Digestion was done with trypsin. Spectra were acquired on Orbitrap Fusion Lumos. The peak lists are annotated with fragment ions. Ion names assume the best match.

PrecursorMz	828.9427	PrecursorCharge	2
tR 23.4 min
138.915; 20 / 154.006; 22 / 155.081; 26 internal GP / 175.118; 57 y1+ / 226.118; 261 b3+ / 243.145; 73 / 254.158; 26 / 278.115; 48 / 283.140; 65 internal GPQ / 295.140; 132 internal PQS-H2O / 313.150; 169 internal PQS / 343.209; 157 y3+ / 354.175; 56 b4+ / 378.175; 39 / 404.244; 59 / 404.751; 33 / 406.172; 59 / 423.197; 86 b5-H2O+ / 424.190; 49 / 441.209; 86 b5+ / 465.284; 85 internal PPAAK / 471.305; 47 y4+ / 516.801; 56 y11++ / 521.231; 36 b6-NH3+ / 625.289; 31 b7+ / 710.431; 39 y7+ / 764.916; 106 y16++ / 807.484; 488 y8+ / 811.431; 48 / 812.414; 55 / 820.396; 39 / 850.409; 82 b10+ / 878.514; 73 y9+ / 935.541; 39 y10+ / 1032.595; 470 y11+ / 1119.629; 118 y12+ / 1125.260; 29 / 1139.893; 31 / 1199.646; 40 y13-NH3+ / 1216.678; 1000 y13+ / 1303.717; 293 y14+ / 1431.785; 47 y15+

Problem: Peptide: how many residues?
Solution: Residues: 18.

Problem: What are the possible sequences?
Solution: AGPQSPSPGAPPAAKPAR
Confidence: 0.99

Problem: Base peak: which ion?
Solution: That peak, m/z 1216.678, is y13+: the last 13 residues (PSPGAPPAAKPAR), charge 1+.

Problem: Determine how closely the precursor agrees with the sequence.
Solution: Since the calculated m/z is 828.9445, the error works out to -2.1 ppm.